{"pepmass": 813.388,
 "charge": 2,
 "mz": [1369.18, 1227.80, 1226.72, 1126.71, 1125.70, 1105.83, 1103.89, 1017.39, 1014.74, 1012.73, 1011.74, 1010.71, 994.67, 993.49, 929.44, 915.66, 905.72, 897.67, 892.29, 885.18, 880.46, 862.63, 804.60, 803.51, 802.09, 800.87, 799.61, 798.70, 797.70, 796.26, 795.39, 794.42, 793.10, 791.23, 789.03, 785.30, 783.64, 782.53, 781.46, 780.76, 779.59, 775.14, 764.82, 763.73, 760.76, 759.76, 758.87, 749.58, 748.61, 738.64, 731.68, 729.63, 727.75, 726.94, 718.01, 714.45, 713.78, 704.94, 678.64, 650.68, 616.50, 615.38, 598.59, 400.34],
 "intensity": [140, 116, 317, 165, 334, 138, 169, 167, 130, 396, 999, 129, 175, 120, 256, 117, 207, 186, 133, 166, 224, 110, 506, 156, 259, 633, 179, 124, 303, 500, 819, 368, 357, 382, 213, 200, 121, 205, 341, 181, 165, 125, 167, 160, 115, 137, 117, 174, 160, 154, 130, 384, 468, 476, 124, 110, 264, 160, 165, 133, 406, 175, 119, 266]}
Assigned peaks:
  400.34 y_3
  615.38 b_5
  616.50 y_5
  729.63 y_6
  804.60 p-H2O^2
  880.46 b_8-NH3
  897.67 b_8 or y_8-NH3
  994.67 y_9-NH3
  1010.71 b_9
  1011.74 y_9
  1012.73 y_9 isotope
  1125.70 y_10
  1126.71 y_10 isotope
  1226.72 b_11
  1227.80 b_11 isotope
Proposed peptide: WADQNPNALTDPQR, probability 90%
Modified residues: none; Formula: C69H104N22O24; Calculated monoisotopic mass: 1624.7594 Da; Bond coverage: 5 of 13; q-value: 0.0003; Measured neutral mass: 1624.761 Da

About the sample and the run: Biological source: Selaginella moellendorffii. Peptides were produced with trypsin as the protease. Tandem mass spectra were obtained on Orbitrap Fusion Lumos. The fragment scans are low resolution (about ±0.5 m/z).